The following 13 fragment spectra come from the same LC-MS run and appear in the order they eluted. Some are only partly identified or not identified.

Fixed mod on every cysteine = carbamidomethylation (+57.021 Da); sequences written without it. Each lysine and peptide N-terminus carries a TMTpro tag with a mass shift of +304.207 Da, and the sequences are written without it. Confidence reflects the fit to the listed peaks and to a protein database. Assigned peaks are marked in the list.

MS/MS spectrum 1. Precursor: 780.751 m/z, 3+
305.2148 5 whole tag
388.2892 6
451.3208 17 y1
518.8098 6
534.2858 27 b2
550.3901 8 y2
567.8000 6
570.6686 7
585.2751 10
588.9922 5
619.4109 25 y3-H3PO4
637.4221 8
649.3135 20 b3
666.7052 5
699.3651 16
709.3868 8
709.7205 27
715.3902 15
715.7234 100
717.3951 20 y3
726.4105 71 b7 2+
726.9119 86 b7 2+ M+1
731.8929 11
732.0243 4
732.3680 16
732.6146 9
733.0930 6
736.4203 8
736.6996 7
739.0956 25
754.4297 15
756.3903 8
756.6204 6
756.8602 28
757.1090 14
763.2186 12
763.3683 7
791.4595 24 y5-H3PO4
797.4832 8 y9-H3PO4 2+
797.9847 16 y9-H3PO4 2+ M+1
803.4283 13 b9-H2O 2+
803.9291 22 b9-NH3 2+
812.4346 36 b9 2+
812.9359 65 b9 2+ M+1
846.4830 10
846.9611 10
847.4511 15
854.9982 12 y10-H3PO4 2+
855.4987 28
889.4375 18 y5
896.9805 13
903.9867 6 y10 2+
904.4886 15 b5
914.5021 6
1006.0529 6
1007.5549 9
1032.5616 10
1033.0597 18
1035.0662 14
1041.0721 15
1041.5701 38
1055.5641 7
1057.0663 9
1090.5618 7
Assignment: NDDRVKN(+0.98)GDS(+79.97)VK
P(correct): 90%
Other contenders: none in contention

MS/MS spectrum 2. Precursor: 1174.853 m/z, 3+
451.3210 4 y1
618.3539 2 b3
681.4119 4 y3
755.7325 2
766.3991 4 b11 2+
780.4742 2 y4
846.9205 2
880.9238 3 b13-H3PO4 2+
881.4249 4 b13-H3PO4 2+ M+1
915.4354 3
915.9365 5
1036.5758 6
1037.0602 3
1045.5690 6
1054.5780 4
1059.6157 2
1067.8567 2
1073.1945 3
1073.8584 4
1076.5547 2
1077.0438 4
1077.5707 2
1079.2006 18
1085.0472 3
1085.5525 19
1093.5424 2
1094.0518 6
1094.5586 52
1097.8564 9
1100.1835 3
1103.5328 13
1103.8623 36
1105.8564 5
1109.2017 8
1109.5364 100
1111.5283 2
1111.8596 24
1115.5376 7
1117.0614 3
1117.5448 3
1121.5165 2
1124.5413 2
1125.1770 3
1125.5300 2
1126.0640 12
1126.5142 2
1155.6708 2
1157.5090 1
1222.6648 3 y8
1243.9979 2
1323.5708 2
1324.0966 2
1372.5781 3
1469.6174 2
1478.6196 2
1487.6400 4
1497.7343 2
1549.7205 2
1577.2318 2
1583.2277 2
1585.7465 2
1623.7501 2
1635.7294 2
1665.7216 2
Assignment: NAQNNTTNNRVCS(+79.97)S(+79.97)NCGEQQVTEK at M+1
P(correct): 45%
Other contenders: NAQNNTTNNRVCS(+79.97)S(+79.97)N(+0.98)CGEQQVTEK, probability 25%; NAQNNT(+79.97)TNNRVCSS(+79.97)NCGEQQVTEK at M+1, probability 5%

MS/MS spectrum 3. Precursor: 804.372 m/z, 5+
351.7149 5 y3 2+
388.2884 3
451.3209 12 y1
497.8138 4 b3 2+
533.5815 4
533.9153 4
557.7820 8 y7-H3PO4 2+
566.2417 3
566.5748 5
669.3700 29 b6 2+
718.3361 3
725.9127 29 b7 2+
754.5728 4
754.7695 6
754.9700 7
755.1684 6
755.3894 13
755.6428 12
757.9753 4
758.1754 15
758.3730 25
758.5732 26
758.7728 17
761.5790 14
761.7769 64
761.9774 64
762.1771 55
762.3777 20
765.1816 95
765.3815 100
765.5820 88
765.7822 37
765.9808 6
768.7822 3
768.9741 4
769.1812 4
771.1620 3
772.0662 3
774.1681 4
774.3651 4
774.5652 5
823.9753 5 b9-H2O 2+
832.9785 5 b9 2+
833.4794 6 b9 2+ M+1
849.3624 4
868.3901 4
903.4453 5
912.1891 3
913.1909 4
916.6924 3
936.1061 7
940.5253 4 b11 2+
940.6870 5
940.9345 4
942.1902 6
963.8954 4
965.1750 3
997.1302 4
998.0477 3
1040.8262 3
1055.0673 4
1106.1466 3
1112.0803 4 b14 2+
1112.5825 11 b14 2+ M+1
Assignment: KQENNDILTTNNNDYS(+79.97)HDNS(+79.97)NDNHK at M+1
P(correct): 45%
Other contenders: KQENNDILTTNNNDY(+79.97)SHDNS(+79.97)NDNHK at M+1, probability 35%
The site of the modification is ambiguous.

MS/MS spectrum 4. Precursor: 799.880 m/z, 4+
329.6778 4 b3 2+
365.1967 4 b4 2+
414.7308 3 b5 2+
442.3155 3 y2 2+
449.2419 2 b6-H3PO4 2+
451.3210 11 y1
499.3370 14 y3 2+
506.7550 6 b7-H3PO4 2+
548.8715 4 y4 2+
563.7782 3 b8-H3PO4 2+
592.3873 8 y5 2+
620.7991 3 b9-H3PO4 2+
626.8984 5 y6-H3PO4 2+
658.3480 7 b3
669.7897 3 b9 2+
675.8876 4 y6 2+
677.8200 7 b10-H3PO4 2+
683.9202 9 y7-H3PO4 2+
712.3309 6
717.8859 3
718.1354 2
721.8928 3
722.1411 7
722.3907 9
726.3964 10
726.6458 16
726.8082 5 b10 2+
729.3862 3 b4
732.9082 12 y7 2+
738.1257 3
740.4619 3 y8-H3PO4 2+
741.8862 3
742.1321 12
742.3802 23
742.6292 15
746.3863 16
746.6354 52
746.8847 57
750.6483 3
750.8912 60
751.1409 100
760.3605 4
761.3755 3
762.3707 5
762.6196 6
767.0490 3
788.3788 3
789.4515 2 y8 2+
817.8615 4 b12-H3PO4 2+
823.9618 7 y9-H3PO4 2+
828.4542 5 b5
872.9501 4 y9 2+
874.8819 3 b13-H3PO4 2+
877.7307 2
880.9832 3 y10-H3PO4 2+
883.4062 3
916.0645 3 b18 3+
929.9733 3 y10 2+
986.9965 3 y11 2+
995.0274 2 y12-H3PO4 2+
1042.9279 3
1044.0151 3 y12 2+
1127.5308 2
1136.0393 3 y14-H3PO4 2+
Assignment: THDAVS(+79.97)DNNNS(+79.97)INS(+79.97)SVNKK
P(correct): 70%
Other contenders: THDAVS(+79.97)DNNNS(+79.97)INSS(+79.97)VNKK, probability 30%
The site of the modification is ambiguous.

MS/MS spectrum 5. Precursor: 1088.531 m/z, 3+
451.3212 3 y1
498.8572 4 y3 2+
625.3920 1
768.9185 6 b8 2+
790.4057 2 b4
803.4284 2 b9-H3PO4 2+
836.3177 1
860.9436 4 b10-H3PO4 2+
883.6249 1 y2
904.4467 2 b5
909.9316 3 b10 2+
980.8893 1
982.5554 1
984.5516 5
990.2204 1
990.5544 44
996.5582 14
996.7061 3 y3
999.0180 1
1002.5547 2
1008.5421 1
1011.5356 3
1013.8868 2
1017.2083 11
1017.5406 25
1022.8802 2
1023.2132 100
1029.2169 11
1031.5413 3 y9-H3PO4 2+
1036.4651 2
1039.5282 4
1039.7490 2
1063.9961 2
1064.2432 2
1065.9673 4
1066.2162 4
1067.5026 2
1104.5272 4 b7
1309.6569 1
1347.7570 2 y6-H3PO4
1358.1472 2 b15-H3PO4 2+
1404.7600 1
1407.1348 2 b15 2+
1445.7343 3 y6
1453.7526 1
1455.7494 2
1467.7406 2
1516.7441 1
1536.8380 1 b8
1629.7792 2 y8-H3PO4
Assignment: NQNENAEKS(+79.97)DS(+79.97)S(+79.97)DLKK
P(correct): 99%
Other contenders: none in contention

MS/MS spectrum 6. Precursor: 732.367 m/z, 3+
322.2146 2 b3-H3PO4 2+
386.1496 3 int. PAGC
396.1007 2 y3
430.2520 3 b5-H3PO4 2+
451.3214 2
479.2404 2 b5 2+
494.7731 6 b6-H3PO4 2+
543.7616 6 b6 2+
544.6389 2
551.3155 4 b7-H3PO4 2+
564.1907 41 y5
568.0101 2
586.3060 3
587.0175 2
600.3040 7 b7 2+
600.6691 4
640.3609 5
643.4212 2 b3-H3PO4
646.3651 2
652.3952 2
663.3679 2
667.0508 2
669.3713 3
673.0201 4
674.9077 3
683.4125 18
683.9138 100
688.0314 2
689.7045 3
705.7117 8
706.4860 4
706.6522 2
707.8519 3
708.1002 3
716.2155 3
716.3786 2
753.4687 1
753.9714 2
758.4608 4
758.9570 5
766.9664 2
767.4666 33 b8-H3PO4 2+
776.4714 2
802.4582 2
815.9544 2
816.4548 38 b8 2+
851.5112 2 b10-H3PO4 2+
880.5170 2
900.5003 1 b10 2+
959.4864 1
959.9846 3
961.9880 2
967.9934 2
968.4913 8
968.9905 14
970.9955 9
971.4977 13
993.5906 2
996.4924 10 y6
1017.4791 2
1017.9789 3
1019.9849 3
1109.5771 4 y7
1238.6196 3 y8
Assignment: RLS(+79.97)SEEIKPAGCC
P(correct): 70%
Other contenders: RLSS(+79.97)EEIKPAGCC, probability 5%
The site of the modification is ambiguous.

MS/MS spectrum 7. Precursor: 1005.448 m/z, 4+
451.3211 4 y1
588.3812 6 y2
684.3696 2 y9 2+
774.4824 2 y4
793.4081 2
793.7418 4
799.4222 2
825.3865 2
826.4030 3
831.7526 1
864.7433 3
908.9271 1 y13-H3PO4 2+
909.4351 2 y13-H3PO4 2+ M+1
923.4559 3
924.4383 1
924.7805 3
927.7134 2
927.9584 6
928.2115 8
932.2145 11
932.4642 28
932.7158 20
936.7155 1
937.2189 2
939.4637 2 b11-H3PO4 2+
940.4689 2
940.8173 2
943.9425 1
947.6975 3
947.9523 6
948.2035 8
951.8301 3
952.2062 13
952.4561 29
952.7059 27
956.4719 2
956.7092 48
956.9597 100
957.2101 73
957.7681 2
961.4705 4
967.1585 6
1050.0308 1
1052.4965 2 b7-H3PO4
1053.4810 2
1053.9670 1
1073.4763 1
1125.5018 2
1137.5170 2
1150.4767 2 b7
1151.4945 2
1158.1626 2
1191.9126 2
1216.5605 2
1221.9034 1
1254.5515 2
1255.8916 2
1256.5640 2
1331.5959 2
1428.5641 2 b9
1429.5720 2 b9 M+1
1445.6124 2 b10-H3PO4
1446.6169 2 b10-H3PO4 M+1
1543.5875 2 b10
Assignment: S(+79.97)YQGSQDYDDKES(+79.97)VNS(+79.97)SSQQYSVHK
P(correct): 15%
Other contenders: SYQGS(+79.97)QDYDDKES(+79.97)VNS(+79.97)SSQQYSVHK, probability 15%
The site of the modification is ambiguous.

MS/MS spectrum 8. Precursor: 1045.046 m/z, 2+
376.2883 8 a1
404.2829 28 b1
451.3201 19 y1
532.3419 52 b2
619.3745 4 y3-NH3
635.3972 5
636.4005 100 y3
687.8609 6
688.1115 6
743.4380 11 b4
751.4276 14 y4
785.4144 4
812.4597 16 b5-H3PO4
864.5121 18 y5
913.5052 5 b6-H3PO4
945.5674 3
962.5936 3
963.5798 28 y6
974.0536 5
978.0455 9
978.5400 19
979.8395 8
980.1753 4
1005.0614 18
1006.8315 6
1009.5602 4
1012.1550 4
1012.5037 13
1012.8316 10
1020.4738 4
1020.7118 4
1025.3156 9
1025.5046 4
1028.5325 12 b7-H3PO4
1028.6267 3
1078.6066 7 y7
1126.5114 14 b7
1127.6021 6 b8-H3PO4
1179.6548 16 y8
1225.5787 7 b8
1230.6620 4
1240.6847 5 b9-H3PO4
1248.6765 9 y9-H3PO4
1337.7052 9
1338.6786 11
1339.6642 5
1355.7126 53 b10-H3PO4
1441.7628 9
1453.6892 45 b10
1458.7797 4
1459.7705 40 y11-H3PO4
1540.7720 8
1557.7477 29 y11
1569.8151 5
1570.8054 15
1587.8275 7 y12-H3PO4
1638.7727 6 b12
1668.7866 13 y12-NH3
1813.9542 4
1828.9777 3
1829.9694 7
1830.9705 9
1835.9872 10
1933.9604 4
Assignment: VQPNS(+79.97)TDVLN(+0.98)GQK
P(correct): 90%
Other contenders: none in contention

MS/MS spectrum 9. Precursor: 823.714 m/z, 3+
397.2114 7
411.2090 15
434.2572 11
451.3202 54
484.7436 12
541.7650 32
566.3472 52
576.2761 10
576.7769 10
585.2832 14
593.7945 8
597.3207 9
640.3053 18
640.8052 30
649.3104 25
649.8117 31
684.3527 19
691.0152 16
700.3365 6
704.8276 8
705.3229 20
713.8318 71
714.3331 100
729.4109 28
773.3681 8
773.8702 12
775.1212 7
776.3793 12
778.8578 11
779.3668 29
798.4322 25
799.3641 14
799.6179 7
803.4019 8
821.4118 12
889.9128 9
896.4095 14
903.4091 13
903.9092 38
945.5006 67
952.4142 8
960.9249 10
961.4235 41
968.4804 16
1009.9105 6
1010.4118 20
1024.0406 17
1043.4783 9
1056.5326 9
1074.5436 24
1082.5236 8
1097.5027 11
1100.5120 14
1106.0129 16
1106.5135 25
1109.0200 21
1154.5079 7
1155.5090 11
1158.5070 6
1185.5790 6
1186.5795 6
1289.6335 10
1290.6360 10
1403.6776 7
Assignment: no confident match

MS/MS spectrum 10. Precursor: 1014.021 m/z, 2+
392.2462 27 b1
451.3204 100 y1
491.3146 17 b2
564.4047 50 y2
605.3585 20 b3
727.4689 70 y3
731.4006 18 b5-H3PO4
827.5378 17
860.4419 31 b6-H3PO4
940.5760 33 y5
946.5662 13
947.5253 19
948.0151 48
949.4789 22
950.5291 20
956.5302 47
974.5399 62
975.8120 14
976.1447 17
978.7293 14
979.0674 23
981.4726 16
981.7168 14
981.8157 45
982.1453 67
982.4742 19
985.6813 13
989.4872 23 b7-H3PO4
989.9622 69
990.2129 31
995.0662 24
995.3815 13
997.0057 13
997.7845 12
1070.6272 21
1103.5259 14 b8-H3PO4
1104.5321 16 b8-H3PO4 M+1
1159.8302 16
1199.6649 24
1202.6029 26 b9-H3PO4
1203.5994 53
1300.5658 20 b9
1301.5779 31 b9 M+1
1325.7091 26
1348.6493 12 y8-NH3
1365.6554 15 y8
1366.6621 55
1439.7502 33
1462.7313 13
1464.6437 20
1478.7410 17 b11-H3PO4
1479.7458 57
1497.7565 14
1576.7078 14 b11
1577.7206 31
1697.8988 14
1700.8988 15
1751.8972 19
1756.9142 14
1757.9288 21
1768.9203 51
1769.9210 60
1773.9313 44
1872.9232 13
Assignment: SVNGS(+79.97)EENVYLK
P(correct): 99%
Other contenders: none in contention

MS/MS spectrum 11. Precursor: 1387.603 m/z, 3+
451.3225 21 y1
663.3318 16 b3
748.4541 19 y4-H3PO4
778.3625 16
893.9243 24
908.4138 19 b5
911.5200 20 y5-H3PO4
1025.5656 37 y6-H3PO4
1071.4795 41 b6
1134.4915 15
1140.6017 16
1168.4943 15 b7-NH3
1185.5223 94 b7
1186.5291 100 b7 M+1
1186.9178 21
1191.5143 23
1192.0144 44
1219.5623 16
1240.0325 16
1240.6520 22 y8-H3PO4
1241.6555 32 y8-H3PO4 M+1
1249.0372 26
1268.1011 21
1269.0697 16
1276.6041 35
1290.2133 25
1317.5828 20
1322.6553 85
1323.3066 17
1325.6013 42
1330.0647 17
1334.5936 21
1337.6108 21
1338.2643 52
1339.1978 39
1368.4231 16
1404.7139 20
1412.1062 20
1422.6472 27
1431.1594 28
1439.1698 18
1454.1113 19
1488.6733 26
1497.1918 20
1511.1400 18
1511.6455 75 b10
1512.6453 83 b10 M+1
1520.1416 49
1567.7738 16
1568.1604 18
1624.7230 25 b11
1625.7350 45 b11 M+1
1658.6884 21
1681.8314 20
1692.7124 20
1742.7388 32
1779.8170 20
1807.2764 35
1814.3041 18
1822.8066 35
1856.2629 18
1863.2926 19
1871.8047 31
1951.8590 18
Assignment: DNENMYNPNDIHNNNYNNYYTNNYS(+79.97)VEK at M+2
P(correct): 90%
Other contenders: none in contention

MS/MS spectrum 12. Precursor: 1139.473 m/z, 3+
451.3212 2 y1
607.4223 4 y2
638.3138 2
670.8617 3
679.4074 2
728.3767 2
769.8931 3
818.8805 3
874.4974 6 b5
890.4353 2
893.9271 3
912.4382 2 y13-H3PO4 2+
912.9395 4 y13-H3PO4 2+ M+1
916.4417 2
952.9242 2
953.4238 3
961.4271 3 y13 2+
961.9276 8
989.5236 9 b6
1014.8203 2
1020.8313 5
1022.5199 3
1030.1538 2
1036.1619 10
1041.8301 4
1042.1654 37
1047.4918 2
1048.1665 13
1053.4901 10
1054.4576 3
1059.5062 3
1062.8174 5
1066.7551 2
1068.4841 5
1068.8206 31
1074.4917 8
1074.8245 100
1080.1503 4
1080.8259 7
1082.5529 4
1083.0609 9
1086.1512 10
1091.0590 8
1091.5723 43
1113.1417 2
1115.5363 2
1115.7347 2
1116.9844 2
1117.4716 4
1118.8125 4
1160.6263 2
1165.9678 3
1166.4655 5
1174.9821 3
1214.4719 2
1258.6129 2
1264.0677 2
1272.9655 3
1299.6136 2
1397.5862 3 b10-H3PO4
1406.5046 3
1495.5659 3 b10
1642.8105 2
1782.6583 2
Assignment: NILNDDGS(+79.97)S(+79.97)DGNDT(+79.97)DVHSM(+15.99)FDRK
P(correct): 30%
Other contenders: NILNDDGS(+79.97)S(+79.97)DGNDTDVHS(+79.97)M(+15.99)FDRK, probability 25%
The site of the modification is ambiguous.

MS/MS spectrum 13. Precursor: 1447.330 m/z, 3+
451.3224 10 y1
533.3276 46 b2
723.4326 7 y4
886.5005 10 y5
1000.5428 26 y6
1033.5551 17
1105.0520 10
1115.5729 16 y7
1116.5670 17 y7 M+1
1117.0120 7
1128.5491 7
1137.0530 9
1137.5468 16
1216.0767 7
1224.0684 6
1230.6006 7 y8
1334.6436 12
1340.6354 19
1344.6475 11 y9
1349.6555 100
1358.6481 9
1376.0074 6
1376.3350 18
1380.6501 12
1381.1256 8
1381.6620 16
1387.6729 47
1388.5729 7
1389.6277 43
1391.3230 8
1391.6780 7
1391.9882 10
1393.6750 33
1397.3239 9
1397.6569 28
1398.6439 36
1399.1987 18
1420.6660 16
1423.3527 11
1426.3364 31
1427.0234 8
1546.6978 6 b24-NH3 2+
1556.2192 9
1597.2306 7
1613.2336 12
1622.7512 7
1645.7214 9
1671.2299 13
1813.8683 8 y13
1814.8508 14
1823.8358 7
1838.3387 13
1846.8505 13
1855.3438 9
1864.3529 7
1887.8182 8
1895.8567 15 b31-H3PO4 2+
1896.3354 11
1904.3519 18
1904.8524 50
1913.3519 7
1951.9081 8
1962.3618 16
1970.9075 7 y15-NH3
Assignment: IN(+0.98)GT(+79.97)NIDEM(+15.99)NHIENQLNSSNNQLNDDNYNASK at M+1
P(correct): 85%
Other contenders: none in contention

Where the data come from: Source organism: Plasmodium falciparum 3D7. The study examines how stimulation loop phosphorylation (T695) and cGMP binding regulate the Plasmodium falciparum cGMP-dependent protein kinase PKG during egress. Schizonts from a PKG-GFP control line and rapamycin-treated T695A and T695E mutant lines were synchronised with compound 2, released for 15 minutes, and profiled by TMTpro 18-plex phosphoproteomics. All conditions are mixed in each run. Sample details: strain: 3D7; material: schizonts; treatment: compound 2 for 2 h then washout for 15 min; extract: phosphopeptides (SMOAC TiO2 and Fe-NTA), high pH reversed-phase fraction; tmt mix: PKG-GFP control, pkg T695A and pkg T695E lines (rapamycin treated), 3 biological x 2 technical replicates; fraction: 4. Proteins were cut into peptides with trypsin. Which instrument and fragmentation? Orbitrap Eclipse and CID.